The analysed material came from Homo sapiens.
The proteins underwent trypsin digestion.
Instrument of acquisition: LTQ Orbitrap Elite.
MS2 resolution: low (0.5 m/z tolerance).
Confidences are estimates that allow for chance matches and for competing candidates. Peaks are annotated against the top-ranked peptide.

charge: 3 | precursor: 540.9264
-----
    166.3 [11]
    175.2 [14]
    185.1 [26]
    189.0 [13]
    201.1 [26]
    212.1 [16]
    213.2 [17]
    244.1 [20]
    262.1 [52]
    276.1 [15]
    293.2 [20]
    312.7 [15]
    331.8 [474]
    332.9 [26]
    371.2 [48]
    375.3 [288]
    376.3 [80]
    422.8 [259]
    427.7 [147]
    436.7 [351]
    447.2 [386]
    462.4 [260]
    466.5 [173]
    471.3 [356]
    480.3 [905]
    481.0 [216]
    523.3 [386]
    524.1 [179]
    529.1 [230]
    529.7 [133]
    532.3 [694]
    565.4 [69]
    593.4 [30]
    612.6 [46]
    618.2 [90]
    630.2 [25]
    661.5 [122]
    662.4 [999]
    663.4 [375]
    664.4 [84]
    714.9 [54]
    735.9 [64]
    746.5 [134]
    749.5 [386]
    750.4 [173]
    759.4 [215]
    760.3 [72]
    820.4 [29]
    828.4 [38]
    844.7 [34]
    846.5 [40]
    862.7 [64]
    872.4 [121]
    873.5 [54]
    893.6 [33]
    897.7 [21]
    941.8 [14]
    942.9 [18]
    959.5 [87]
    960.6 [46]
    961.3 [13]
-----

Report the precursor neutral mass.
It comes to 1619.757 Da, via (m/z − 1.00728) × 3.

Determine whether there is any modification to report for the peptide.
Yes, the peptide has a SILAC label on K16.

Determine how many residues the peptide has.
Length: 16 residues.

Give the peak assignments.
565.4,y5
662.4,y6
331.8,y6^2
749.5,y7
375.3,y7^2
862.7,y8
185.1,b4^2
630.2,b7
759.4,b8
872.4,b9
436.7,b9^2
959.5,b10
480.3,b10^2
529.1,b11^2
735.9,b15^2
422.8,y8-H2O^2
714.9,y14-H2O^2
371.2,b8-H2O^2
427.7,b9-H2O^2
471.3,b10-H2O^2
618.2,y12-H2O^2 or y12-NH3^2
663.4,y6 M+1
750.4,y7 M+1
760.3,b8 M+1
873.5,b9 M+1
960.6,b10 M+1

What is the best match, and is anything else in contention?
SSGHSSSELSPDAVEK[Label:2H(4)]
Posterior probability: 99%

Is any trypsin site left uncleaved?
Zero missed sites.

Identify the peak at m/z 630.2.
The ion observed at m/z 630.2 is b7. It represents the first 7 residues (SSGHSSS), charge 1+.

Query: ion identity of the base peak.
That's y6 at m/z 662.4, in other words the last 6 residues (PDAVEK), charge 1+.